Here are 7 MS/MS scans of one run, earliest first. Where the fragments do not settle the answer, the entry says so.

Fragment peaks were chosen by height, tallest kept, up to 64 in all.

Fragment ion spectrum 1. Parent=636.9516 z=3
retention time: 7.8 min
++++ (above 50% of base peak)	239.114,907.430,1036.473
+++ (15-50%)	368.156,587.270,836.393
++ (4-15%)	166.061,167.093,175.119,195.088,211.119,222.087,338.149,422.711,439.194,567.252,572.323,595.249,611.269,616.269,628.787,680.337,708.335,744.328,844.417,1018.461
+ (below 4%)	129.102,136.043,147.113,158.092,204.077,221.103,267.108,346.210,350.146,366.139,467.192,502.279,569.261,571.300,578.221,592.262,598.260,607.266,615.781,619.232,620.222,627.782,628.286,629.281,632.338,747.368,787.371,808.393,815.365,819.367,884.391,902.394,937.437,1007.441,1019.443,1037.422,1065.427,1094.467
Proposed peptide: ERNTDQASM[Dioxidation]PDNTAAQK
Conf.: tentative
Next best: n/a
Observed mass: 1907.833 Da
Fragment ions: 129.102 = y(1)-H2O | 147.113 = y(1) | 346.210 = y(3) | 422.711 = y(8)^2+ | 598.260 = b(5)-H2O | 616.269 = b(5) | 632.338 = y(6) | 744.328 = b(6) | 747.368 = y(7) | 787.371 = a(7) | 815.365 = b(7) | 844.417 = y(8) | 884.391 = b(8)-H2O | 902.394 = b(8) | 1007.441 = y(9) | 1065.427 = b(9)

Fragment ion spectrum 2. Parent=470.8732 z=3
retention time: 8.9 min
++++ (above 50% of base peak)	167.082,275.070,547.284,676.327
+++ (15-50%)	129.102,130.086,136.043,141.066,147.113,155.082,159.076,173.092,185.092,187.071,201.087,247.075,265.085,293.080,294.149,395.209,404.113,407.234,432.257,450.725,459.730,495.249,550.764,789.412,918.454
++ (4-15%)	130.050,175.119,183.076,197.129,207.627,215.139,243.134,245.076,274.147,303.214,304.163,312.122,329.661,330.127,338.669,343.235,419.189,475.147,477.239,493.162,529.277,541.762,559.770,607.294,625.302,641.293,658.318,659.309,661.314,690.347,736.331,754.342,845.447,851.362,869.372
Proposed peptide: EM[Dioxidation]EAELEDERK
Conf.: good
Next best: n/a
Observed mass: 1409.598 Da
Fragment ions: 129.102 = y(1)-H2O | 130.086 = y(1)-NH3 | 147.113 = y(1) | 173.092 = internal EA-CO | 183.076 = internal EA-H2O | 201.087 = internal EA | 207.627 = y(3)-H2O^2+ | 215.139 = internal EL-CO | 243.134 = internal EL | 245.076 = internal ED | 265.085 = a(2) | 274.147 = y(4)^2+ | 275.070 = b(2)-H2O | 293.080 = b(2) | 303.214 = y(2) | 329.661 = y(5)-H2O^2+ | 338.669 = y(5)^2+ | 395.209 = y(6)^2+ | 404.113 = b(3)-H2O | 432.257 = y(3) | 450.725 = y(7)-H2O^2+ | 459.730 = y(7)^2+ | 475.147 = b(4)-H2O | 493.162 = b(4) | 495.249 = y(8)^2+ | 529.277 = y(4)-H2O | 547.284 = y(4) | 550.764 = y(9)-H2O^2+ | 559.770 = y(9)^2+ | 658.318 = y(5)-H2O | 676.327 = y(5) | 789.412 = y(6) | 918.454 = y(7)

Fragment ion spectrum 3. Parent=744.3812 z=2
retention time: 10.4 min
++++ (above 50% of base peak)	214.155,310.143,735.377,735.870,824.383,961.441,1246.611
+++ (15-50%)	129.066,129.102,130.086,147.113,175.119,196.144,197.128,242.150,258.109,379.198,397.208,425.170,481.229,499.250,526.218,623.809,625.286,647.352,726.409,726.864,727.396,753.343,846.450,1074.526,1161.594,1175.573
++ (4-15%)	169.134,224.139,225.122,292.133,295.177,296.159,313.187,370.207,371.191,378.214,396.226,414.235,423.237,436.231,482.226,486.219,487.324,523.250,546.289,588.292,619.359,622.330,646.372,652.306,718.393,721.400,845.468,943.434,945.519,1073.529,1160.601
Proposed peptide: QIATLHAQVTDM[Dioxidation]K
Conf.: good
Next best: n/a
Observed mass: 1486.748 Da
Fragment ions: 129.102 = y(1)-H2O | 130.086 = y(1)-NH3 | 147.113 = y(1) | 214.155 = a(2) | 224.139 = b(2)-H2O | 225.122 = b(2)-NH3 | 242.150 = b(2) | 292.133 = y(2)-H2O | 295.177 = b(3)-H2O | 296.159 = b(3)-NH3 | 310.143 = y(2) | 313.187 = b(3) | 396.226 = b(4)-H2O | 397.208 = b(4)-NH3 | 414.235 = b(4) | 423.237 = b(8)-H2O^2+ | 425.170 = y(3) | 436.231 = internal HAQV | 481.229 = y(8)^2+ | 526.218 = y(4) | 588.292 = y(10)^2+ | 623.809 = y(11)^2+ | 625.286 = y(5) | 646.372 = b(6)-H2O | 647.352 = b(6)-NH3 | 718.393 = b(7)-NH3 | 735.377 = prec-H2O^2+ | 735.870 = prec-NH3^2+ | 753.343 = y(6) | 824.383 = y(7) | 845.468 = b(8)-H2O | 846.450 = b(8)-NH3 | 943.434 = y(8)-H2O | 945.519 = b(9)-NH3 | 961.441 = y(8) | 1074.526 = y(9) | 1160.601 = b(11)-H2O | 1161.594 = b(11)-NH3 | 1175.573 = y(10) | 1246.611 = y(11)

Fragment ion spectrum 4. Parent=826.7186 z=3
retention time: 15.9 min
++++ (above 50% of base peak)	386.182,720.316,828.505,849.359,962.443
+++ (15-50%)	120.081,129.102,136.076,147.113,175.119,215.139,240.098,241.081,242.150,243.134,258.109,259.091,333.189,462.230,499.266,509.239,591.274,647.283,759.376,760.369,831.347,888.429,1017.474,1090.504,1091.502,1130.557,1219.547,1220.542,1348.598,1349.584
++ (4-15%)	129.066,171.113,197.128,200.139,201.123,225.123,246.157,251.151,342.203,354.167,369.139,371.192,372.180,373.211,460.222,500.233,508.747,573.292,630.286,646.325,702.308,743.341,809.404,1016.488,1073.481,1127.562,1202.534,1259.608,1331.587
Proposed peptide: KM[Oxidation]QQN[Deamidated]IQELEEQLEEEESAR
Conf.: tentative
Next best: KM[Oxidation]QQ[Deamidated]NIQELEEQLEEEESAR, speculative; KM[Oxidation]Q[Deamidated]QNIQELEEQLEEEESAR, speculative
The doubt is over which residue is modified.
Observed mass: 2477.134 Da
Fragment ions, assuming the first: 175.119 = y(1) | 215.139 = internal EL-CO | 225.123 = internal EL-H2O | 240.098 = internal QE-H2O | 241.081 = internal EE-H2O | 242.150 = internal IQ | 243.134 = internal EL | 246.157 = y(2) | 258.109 = internal QE | 259.091 = internal EE | 333.189 = y(3) | 354.167 = internal ELE-H2O | 371.192 = internal IQE | 372.180 = internal ELE | 386.182 = b(3)-H2O | 462.230 = y(4) | 500.233 = b(8)-H2O^2+ | 509.239 = b(8)^2+ | 591.274 = y(5) | 647.283 = b(5) | 702.308 = y(6)-H2O | 720.316 = y(6) | 743.341 = b(6)-NH3 | 760.369 = b(6) | 831.347 = y(7)-H2O | 849.359 = y(7) | 888.429 = b(7) | 962.443 = y(8) | 1017.474 = b(8) | 1073.481 = b(17)^2+ | 1090.504 = y(9) | 1091.502 = y(9) isotope | 1130.557 = b(9) | 1202.534 = y(10)-NH3 | 1219.547 = y(10) | 1220.542 = y(10) isotope | 1259.608 = b(10) | 1348.598 = y(11)

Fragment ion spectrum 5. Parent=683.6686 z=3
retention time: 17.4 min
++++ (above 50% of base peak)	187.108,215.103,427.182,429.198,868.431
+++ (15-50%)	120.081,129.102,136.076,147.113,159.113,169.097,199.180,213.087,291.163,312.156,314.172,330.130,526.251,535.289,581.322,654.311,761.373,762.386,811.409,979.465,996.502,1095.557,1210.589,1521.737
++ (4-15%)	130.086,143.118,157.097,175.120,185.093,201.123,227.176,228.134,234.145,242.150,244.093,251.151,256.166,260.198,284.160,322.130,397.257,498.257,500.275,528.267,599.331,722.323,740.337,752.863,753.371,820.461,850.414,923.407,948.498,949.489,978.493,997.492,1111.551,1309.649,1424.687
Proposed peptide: VDVDVPDVDVQGPDW[Oxidation]HLK
Conf.: good
Next best: n/a
Observed mass: 2047.984 Da
Fragment ions: 129.102 = y(1)-H2O | 130.086 = y(1)-NH3 | 147.113 = y(1) | 185.093 = internal PD-CO | 187.108 = a(2) | 213.087 = internal PD | 215.103 = b(2) | 228.134 = internal VQ | 251.151 = internal HL | 260.198 = y(2) | 312.156 = internal DVP | 314.172 = b(3) | 330.130 = internal DVD | 397.257 = y(3) | 427.182 = internal DVPD | 429.198 = b(4) | 500.275 = a(5) | 526.251 = internal PDVDV | 528.267 = b(5) | 581.322 = y(4)-H2O | 599.331 = y(4) | 654.311 = internal PDVDVQ | 752.863 = y(13)-NH3^2+ | 753.371 = y(13)-NH3^2+ isotope | 761.373 = y(13)^2+ | 811.409 = y(6) | 850.414 = y(7)-H2O | 868.431 = y(7) | 979.465 = y(8)-NH3 | 996.502 = y(8) | 1095.557 = y(9) | 1210.589 = y(10) | 1309.649 = y(11) | 1424.687 = y(12) | 1521.737 = y(13)

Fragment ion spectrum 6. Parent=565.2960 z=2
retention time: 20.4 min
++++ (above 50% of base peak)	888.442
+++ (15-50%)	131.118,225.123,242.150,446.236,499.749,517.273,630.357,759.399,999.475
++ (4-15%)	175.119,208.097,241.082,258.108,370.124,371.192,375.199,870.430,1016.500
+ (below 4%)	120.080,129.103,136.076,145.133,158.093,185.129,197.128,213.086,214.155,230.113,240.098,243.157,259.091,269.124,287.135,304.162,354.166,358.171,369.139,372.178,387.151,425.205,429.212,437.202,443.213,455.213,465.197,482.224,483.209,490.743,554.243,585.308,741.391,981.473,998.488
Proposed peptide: LQEELAAAER
Conf.: firm
Next best: n/a
Observed mass: 1128.577 Da | Termini: one end was not made by the enzyme
Fragment ions: 158.093 = y(1)-NH3 | 175.119 = y(1) | 185.129 = internal LA | 214.155 = a(2) | 225.123 = b(2)-NH3 | 230.113 = internal QE-CO | 240.098 = internal QE-H2O | 241.082 = internal EE-H2O | 242.150 = b(2) | 258.108 = internal QE | 259.091 = internal EE | 287.135 = y(2)-NH3 | 304.162 = y(2) | 354.166 = b(3)-NH3 | 358.171 = y(3)-NH3 | 369.139 = internal QEE-H2O | 371.192 = b(3) | 372.178 = internal EEL | 375.199 = y(3) | 387.151 = internal QEE | 429.212 = y(4)-NH3 | 443.213 = internal EELA | 446.236 = y(4) | 482.224 = b(4)-H2O | 483.209 = b(4)-NH3 | 499.749 = y(9)-H2O^2+ | 517.273 = y(5) | 630.357 = y(6) | 741.391 = y(7)-H2O | 759.399 = y(7) | 870.430 = y(8)-H2O | 888.442 = y(8) | 998.488 = y(9)-H2O | 999.475 = y(9)-NH3 | 1016.500 = y(9)

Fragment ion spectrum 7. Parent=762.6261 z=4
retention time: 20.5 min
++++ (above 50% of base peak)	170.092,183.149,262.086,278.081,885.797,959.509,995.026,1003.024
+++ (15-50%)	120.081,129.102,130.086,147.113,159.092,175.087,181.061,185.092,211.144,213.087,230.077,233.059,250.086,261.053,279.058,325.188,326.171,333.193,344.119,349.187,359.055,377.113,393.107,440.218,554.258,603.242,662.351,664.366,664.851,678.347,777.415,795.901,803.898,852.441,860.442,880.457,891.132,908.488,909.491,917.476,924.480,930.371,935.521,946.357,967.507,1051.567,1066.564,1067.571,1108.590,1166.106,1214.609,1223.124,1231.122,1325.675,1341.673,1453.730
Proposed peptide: NM[Dioxidation]DPLNDNIATLLHQSSDKFVSELWK
Conf.: good
Next best: n/a
Observed mass: 3046.475 Da
Fragment ions: 120.081 = imm F | 129.102 = y(1)-H2O | 130.086 = y(1)-NH3 | 147.113 = y(1) | 159.092 = imm W | 183.149 = internal PL-CO | 185.092 = internal DP-CO | 211.144 = internal PL | 213.087 = internal DP | 230.077 = internal ND | 250.086 = a(2) | 261.053 = b(2)-NH3 | 278.081 = b(2) | 325.188 = internal PLN | 326.171 = internal DPL | 333.193 = y(2) | 344.119 = internal NDN | 393.107 = b(3) | 554.258 = internal PLNDN | 603.242 = b(5) | 662.351 = y(5) | 795.901 = y(13)^2+ | 852.441 = y(14)^2+ | 885.797 = y(23)^3+ | 908.488 = y(7) | 946.357 = b(8) | 959.509 = y(16)^2+ | 995.026 = y(17)^2+ | 1051.567 = y(18)^2+ | 1108.590 = y(19)^2+ | 1166.106 = y(20)^2+ | 1214.609 = y(21)-NH3^2+ | 1223.124 = y(21)^2+ | 1325.675 = y(11) | 1453.730 = y(12)

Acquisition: Sample details: strain: H9c2. Peptides were generated by digestion with trypsin. Fragmentation was done with HCD.